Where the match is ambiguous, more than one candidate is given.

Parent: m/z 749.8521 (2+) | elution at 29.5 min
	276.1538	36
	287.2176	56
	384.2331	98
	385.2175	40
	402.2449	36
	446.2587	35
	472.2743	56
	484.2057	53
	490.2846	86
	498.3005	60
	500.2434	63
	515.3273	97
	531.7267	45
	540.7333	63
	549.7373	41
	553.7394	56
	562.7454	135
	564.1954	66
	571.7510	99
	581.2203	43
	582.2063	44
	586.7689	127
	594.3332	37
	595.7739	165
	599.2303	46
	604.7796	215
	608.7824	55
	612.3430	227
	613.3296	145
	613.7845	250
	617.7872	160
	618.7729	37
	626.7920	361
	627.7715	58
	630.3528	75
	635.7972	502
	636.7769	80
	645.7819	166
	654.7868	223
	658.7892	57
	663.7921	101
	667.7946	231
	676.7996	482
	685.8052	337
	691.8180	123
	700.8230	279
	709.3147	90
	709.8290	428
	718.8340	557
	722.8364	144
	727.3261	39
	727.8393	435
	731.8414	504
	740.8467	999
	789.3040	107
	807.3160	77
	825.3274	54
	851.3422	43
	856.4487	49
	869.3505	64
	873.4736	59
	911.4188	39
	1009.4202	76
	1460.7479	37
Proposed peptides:
1. LDLRDDKDTIEK with a calcium ion in place of two protons (+37.947 Da); the site is not settled [0.90]
Measured neutral mass: 1497.690 Da
Labelled peaks: 276.1538 is y2, 385.2175 is internal DLR, 472.2743 is y4-H2O, 490.2846 is y4, 498.3005 is b4, 500.2434 is internal DLRD, 613.3296 is b5, 626.7920 is y10-H2O^2, 635.7972 is y10^2, 667.7946 is b11-H2O^2, 676.7996 is b11^2, 740.8467 is prec-H2O^2, 856.4487 is b7, 869.3505 is y7-NH3, 1009.4202 is b8

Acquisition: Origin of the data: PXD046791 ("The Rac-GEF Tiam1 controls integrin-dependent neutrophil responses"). Material from Mus musculus was analysed. The study asks how the Rac-GEF Tiam1 controls neutrophil adhesion, migration and effector responses. Proteins binding nucleotide-free GST-Rac1-G15A were pulled down from fMLP-stimulated wild type and Tiam1 knockout mouse neutrophils and identified by mass spectrometry. Sample details: material: neutrophils; treatment: fMLP; bait GST-Rac1-G15A; extract: GST-Rac1-G15A pull-down, high-pH reversed-phase fractions. The sample was digested using trypsin. Which instrument and fragmentation? Orbitrap Fusion Lumos and HCD.